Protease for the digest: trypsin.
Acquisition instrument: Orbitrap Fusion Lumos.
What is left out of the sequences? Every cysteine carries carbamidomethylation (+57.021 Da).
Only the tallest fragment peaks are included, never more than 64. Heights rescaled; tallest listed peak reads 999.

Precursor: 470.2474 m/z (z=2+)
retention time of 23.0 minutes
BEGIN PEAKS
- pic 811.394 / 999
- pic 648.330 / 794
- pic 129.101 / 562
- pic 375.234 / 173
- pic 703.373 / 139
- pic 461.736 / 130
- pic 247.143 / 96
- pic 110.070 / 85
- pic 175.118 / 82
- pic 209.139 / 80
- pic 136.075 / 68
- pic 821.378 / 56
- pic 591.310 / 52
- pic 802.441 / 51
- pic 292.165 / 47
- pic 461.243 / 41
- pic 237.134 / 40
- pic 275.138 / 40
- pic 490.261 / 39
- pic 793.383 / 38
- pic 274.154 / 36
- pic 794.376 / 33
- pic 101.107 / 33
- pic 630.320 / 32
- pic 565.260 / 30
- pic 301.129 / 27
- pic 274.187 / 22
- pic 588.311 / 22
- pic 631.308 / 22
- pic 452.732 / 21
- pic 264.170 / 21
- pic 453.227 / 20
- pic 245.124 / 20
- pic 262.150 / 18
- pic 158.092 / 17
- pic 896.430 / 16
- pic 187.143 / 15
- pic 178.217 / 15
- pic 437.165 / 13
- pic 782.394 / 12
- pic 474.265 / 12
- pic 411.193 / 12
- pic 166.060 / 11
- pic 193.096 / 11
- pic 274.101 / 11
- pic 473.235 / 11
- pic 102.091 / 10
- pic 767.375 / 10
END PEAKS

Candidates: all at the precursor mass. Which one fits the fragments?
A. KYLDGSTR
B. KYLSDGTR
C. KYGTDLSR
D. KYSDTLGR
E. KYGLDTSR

Selected: C, KYGTDLSR. The b and y ion matches total 4 for A, 4 for B, 9 for C, 4 for D and 6 for E.

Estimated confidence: 0.99
Peak assignments:
a1 101.107
immonium Y 136.075
y1-NH3 158.092
y1 175.118
y2-NH3 245.124
y2 262.150
a2 264.170
internal-GTD 274.101
b2-H2O 274.154
b2-NH3 275.138
b2 292.165
y3 375.234
internal-YGTD 437.165
prec-H2O++ 461.243
prec-NH3++ 461.736
y4-NH3 473.235
y4 490.261
b5 565.260
y5 591.310
y6-H2O 630.320
y6-NH3 631.308
y6 648.330
y7-H2O 793.383
y7 811.394